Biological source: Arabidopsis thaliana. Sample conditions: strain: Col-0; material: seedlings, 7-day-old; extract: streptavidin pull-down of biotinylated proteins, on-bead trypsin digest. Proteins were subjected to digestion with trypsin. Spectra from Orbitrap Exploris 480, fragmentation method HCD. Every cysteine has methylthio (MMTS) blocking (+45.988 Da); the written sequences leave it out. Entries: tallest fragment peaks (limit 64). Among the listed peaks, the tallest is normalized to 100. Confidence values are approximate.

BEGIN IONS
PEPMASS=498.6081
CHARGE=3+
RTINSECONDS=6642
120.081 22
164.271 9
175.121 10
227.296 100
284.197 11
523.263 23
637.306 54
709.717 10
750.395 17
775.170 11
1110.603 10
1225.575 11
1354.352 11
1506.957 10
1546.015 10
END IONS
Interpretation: LAVIEFAINSFNR
How sure: high
Mods: none
Elemental formula: C69H108N18O19
Monoisotopic mass: 1492.8038 Da
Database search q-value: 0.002
Neutral mass: 1492.802 Da
Stretches of unproven order: L1-V3, I4-A7, S10-N12
Peak labels:
imm(F)	120.081
y1	175.121
b3	284.197
y4	523.263
y5	637.306
y6	750.395